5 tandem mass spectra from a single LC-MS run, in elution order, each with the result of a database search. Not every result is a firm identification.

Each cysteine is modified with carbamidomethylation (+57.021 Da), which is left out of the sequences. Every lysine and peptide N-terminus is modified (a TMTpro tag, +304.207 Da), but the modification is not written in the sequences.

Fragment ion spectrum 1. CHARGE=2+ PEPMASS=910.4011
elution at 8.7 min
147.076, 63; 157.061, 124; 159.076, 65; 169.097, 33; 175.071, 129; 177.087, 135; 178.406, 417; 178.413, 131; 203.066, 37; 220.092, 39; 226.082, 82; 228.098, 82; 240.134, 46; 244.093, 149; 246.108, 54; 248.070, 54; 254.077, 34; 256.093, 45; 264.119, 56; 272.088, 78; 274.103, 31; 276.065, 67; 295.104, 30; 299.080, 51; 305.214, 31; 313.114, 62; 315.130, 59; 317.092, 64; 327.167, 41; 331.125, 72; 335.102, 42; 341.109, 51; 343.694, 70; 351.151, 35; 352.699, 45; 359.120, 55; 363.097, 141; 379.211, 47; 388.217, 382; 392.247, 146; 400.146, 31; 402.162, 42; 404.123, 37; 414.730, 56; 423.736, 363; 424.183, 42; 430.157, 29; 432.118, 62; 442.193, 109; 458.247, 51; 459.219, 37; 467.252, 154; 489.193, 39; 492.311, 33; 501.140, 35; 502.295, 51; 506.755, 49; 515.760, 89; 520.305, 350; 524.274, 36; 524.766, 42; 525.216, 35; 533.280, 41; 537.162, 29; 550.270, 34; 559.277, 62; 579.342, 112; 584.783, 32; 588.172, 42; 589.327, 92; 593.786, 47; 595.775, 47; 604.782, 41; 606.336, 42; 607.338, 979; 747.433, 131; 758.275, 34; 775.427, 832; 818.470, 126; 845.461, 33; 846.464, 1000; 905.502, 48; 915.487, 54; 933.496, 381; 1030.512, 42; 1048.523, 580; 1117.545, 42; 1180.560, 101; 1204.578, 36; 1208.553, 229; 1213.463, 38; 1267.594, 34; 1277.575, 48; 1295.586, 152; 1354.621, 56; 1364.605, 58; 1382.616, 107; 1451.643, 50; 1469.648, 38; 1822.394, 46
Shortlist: {"SQSPAASDCSSSSSSA": 0.99}
PTMs: only the fixed ones; Monoisotopic mass: 1818.7862 Da; Mass error: +0.8 ppm; Measured neutral mass: 1818.788 Da; Order not fixed by the main ion series: P4-A5, S15-A16
Identified fragments: 147.076 is internal-SS-CO, 157.061 is internal-SS-H2O, 159.076 is y2-H2O, 169.097 is internal-PA, 175.071 is internal-SS, 177.087 is y2, 203.066 is internal-SD, 240.134 is internal-PAA, 246.108 is y3-H2O, 248.070 is internal-CS, 256.093 is internal-ASD-H2O, 264.119 is y3, 274.103 is internal-ASD, 276.065 is internal-DC, 305.214 is cleaved tag, 317.092 is internal-CSS-H2O, 327.167 is internal-SPAA, 335.102 is internal-CSS, 351.151 is y4, 363.097 is internal-SDC, 392.247 is b1, 442.193 is internal-PAASD, 492.311 is a2, 502.295 is b2-H2O, 520.305 is b2, 525.216 is y6, 579.342 is a3, 589.327 is b3-H2O, 607.338 is b3, 747.433 is a5, 775.427 is b5, 818.470 is a6, 846.464 is b6, 905.502 is a7, 915.487 is b7-H2O, 933.496 is b7, 1030.512 is b8-H2O, 1048.523 is b8, 1180.560 is a9, 1208.553 is b9, 1213.463 is y13, 1267.594 is a10, 1277.575 is b10-H2O, 1295.586 is b10, 1354.621 is a11, 1364.605 is b11-H2O, 1382.616 is b11, 1451.643 is b12-H2O, 1469.648 is b12

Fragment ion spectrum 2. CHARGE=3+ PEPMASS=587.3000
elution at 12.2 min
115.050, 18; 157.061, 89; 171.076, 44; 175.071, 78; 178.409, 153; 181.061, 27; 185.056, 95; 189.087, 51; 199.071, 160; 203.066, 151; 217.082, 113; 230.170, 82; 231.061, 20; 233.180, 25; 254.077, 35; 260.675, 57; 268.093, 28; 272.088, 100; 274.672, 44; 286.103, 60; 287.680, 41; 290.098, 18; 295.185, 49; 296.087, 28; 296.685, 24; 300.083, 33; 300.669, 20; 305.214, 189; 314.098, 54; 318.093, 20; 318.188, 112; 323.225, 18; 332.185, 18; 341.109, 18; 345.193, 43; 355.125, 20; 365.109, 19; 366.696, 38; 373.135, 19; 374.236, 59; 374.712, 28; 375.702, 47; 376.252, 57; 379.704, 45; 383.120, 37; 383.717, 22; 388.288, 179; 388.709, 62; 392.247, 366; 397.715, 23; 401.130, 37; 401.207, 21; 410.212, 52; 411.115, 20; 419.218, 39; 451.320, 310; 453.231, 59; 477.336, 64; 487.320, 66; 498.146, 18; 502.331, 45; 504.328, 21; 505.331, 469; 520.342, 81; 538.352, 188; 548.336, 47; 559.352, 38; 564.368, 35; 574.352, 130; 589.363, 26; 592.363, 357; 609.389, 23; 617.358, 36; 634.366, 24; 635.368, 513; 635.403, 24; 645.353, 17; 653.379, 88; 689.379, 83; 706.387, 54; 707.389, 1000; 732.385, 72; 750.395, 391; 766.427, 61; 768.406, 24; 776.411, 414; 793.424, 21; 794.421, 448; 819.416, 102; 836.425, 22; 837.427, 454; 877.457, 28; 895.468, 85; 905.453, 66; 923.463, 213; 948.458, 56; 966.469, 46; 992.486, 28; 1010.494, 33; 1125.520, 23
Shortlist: {"SLSDSESDD(-h2o)SK": 0.75, "SLSDSESDDS(-h2o)K": 0.15}
Measured neutral mass: 1758.878 Da
Identified fragments (first sequence): 157.061 is internal-D(-h2o)S-CO, 175.071 is internal-SD-CO, 185.056 is internal-D(-h2o)S, 189.087 is internal-SE-CO, 199.071 is internal-SE-H2O, 203.066 is internal-SD, 217.082 is internal-SE, 260.675 is y2-H2O++, 272.088 is internal-SDS-H2O, 290.098 is internal-SDS, 300.083 is internal-SDD(-h2o), 305.214 is cleaved tag, 318.188 is y3++, 366.696 is y4-H2O++, 375.702 is y4++, 392.247 is b1, 410.212 is y5-H2O++, 419.218 is y5++, 451.320 is y1, 477.336 is a2, 487.320 is b2-H2O, 505.331 is b2, 520.342 is y2-H2O, 538.352 is y2, 564.368 is a3, 574.352 is b3-H2O, 592.363 is b3, 617.358 is y3-H2O, 635.368 is y3, 689.379 is b4-H2O, 707.389 is b4, 732.385 is y4-H2O, 750.395 is y4, 766.427 is a5, 776.411 is b5-H2O, 794.421 is b5, 819.416 is y5-H2O, 837.427 is y5, 895.468 is a6, 905.453 is b6-H2O, 923.463 is b6, 948.458 is y6-H2O, 966.469 is y6, 992.486 is b7-H2O, 1010.494 is b7, 1125.520 is b8

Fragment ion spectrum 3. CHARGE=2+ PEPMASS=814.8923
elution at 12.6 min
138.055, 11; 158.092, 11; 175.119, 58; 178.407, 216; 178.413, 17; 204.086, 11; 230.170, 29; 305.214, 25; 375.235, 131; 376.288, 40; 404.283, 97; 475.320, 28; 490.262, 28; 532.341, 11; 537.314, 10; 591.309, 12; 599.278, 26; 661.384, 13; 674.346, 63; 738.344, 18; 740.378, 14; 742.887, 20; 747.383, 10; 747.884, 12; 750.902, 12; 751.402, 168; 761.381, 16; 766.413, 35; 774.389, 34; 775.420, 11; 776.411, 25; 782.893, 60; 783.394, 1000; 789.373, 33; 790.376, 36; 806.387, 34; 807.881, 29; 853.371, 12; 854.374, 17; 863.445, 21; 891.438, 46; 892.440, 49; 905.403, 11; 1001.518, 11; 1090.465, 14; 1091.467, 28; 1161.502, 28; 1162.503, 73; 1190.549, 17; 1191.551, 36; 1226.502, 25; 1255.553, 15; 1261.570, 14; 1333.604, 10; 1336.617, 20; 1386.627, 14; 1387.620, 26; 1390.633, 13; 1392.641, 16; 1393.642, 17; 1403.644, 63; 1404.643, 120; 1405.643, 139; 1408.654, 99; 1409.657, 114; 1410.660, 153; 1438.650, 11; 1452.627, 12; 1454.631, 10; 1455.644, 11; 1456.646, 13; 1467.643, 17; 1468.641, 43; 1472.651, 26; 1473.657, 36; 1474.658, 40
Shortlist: {"VAGEDDM(ox)TDSLR": 0.90}
PTMs: oxidation on M7; Monoisotopic mass: 1627.7684 Da; Mass error: +1.0 ppm; Measured neutral mass: 1627.770 Da; Order not fixed by the main ion series: S10-L11
Identified fragments: 158.092 is y1-NH3, 175.119 is y1, 305.214 is cleaved tag, 375.235 is y3, 376.288 is a1, 404.283 is b1, 475.320 is b2, 490.262 is y4, 532.341 is b3, 591.309 is y5, 661.384 is b4, 674.346 is y6-CH4SO, 738.344 is y6, 776.411 is b5, 782.893 is precursor-CH4SO++, 789.373 is y7-CH4SO, 853.371 is y7, 863.445 is a6, 891.438 is b6, 892.440 is b6 isotope, 1090.465 is y10-CH4SO, 1161.502 is y11-CH4SO, 1190.549 is b9-CH4SO

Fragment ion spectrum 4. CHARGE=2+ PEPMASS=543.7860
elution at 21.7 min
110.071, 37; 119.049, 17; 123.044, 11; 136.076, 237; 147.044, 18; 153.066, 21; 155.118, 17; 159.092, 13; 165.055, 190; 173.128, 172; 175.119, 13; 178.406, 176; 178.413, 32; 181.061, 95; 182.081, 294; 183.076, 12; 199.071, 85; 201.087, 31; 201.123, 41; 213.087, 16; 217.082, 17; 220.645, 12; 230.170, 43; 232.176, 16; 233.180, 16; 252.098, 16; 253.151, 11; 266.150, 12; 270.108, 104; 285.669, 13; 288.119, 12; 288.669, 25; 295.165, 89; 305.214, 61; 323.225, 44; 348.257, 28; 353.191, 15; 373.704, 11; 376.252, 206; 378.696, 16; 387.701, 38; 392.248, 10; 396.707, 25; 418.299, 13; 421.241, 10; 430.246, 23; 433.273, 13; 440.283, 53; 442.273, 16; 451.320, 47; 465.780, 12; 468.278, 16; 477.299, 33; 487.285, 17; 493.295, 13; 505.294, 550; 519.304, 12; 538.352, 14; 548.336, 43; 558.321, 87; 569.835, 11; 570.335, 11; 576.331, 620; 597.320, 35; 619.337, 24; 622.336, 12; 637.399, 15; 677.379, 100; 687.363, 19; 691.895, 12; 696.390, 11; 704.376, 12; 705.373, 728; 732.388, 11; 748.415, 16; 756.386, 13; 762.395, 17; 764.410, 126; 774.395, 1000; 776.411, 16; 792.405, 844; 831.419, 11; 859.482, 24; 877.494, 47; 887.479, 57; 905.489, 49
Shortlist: {"AEAESLY": 0.99}
PTMs: only the fixed ones; Monoisotopic mass: 1085.5565 Da; Mass error: +0.8 ppm; Measured neutral mass: 1085.557 Da; Order not fixed by the main ion series: none
Identified fragments: 136.076 is Imm-Y, 173.128 is internal-SL-CO, 182.081 is y1, 183.076 is internal-EA-H2O, 199.071 is internal-ES-H2O, 201.087 is internal-EA, 201.123 is internal-SL, 217.082 is internal-ES, 270.108 is internal-AES-H2O, 288.119 is internal-AES, 295.165 is y2, 305.214 is cleaved tag, 348.257 is a1, 376.252 is b1, 477.299 is a2, 487.285 is b2-H2O, 505.294 is b2, 548.336 is a3, 558.321 is b3-H2O, 576.331 is b3, 677.379 is a4, 687.363 is b4-H2O, 705.373 is b4, 764.410 is a5, 774.395 is b5-H2O, 792.405 is b5, 877.494 is a6, 887.479 is b6-H2O, 905.489 is b6

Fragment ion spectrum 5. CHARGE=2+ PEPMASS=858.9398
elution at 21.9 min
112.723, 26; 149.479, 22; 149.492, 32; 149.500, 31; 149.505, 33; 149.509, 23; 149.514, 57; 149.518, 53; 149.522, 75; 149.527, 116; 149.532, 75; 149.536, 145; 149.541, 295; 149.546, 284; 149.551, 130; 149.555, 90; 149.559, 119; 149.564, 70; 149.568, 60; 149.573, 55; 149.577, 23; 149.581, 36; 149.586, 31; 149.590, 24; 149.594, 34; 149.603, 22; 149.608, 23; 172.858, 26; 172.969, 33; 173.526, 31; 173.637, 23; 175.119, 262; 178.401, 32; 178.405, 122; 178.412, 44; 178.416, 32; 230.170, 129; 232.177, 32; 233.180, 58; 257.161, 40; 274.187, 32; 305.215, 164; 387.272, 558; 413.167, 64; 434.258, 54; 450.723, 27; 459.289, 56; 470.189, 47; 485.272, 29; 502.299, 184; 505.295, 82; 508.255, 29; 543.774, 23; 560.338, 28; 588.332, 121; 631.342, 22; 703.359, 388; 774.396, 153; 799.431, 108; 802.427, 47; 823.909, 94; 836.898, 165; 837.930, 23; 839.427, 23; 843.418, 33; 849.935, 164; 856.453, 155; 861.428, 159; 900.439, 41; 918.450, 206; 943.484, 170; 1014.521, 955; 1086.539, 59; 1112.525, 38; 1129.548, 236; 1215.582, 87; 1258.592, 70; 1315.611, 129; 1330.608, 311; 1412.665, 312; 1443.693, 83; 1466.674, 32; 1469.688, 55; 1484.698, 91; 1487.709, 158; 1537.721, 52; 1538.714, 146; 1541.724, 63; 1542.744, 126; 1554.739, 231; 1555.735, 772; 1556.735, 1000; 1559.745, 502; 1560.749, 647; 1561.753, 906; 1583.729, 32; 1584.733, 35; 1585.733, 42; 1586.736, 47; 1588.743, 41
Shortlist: {"PGEDASGPAEDLVR": 0.99}
PTMs: only the fixed ones; Monoisotopic mass: 1715.8651 Da; Mass error: -0.0 ppm; Measured neutral mass: 1715.865 Da; Order not fixed by the main ion series: P8-A9
Identified fragments: 175.119 is y1, 257.161 is y2-NH3, 274.187 is y2, 305.215 is cleaved tag, 387.272 is y3, 413.167 is internal-PAED, 459.289 is b2, 485.272 is y4-NH3, 502.299 is y4, 560.338 is a3, 588.332 is b3, 631.342 is y5, 703.359 is b4, 774.396 is b5, 799.431 is y7, 839.427 is y8-NH3, 843.418 is b6-H2O, 849.935 is precursor-H2O++, 856.453 is y8, 861.428 is b6, 900.439 is b7-H2O, 918.450 is b7, 943.484 is y9, 1014.521 is y10, 1086.539 is b9, 1112.525 is y11-NH3, 1129.548 is y11, 1215.582 is b10, 1258.592 is y12, 1315.611 is y13, 1330.608 is b11, 1443.693 is b12

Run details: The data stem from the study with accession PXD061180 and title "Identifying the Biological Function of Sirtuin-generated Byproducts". The specimen is from Homo sapiens. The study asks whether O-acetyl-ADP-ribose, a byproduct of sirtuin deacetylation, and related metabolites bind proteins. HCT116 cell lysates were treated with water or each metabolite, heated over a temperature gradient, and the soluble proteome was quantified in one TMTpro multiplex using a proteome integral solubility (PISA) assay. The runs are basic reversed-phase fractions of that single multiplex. Proteins were subjected to digestion with trypsin. Recorded with HCD fragmentation (instrument: Orbitrap Fusion Lumos).